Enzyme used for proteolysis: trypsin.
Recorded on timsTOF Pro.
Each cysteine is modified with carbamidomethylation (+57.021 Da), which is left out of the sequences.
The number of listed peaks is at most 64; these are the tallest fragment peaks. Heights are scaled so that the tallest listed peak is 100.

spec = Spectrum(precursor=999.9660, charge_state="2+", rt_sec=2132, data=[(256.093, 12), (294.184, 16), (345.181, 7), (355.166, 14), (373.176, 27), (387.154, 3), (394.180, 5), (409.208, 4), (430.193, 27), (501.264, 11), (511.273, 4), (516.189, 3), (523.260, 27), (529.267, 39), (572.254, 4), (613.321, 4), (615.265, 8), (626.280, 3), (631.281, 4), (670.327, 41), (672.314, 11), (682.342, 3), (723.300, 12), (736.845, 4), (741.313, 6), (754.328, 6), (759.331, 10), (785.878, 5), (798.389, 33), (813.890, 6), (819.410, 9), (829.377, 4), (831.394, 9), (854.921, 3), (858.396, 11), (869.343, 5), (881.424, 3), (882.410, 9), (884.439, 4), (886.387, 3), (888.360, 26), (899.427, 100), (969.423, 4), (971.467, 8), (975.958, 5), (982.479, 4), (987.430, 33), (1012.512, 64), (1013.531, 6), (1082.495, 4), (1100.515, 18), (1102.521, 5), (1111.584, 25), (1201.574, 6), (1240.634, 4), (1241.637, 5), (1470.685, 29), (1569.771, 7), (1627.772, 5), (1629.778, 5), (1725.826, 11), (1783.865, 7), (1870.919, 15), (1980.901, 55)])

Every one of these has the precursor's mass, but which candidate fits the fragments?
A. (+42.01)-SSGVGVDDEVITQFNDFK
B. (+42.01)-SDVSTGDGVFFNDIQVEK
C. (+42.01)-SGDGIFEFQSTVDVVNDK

Option A. b and y ions matched to peaks: 20 for A, 0 for B and 0 for C.

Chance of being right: 0.99
Ions assigned:
ion	m/z
b3-H2O	256.093
y2	294.184
a4	345.181
b4-H2O	355.166
b4	373.176
internal-GVDD	387.154
y3	409.208
b5	430.193
y4	523.260
b6	529.267
b7-H2O	626.280
y5	670.327
b8-H2O	741.313
b8	759.331
y6	798.389
y14++	813.890
y15-NH3++	854.921
y7-H2O	881.424
y7-NH3	882.410
b9	888.360
y7	899.427
b10-H2O	969.423
b10	987.430
y8	1012.512
b11-H2O	1082.495
b11	1100.515
y9	1111.584
b12	1201.574
y10	1240.634
y10 13C	1241.637
y12	1470.685
y13	1569.771
y15	1725.826